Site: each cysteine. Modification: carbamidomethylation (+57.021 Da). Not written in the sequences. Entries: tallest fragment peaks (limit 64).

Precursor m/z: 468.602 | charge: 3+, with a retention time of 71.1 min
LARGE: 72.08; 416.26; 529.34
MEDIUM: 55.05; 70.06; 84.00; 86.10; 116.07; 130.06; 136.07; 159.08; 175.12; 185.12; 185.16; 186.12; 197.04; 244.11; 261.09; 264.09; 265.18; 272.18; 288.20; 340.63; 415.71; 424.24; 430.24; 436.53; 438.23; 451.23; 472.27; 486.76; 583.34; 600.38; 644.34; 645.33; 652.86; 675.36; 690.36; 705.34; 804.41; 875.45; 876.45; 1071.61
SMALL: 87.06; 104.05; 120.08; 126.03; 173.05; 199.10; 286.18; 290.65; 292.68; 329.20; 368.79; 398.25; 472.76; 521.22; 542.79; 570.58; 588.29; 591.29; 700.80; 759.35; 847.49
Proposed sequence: VPHIGWNALQIR (prob. 99%)
Modified residues: none; Intensity explained: 44%; Bonds covered: 6 of 11; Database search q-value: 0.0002; Protein: Imidazole glycerol phosphate synthase hisHF (L484_008077, W9R2X5); Position in protein: 298-309; Residues whose order the peaks leave open: P2-N7
Explained peaks: Imm-V (72.08), y3 (416.26), y4 (529.34), y5 (600.38), Imm-L/I (86.10), y11^2+ (652.86), y1 (175.12), y4^2+ (265.18), internal GW (244.11), b8 (875.45), y2 (288.20), b8^2+ (438.23), Imm-P (70.06), y11-NH3^2+ (644.34), b7 (804.41), Imm-N (87.06)

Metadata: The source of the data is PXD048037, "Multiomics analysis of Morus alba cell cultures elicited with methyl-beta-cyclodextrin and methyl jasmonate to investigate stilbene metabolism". The biological source of the sample is Morus alba. Experimental condition: material: suspension culture cells; extract: total protein, phenol extraction, tryptic digest. Proteins were cut into peptides with trypsin. The instrument was 6550 iFunnel Q-TOF LC/MS, and the fragmentation method was CID.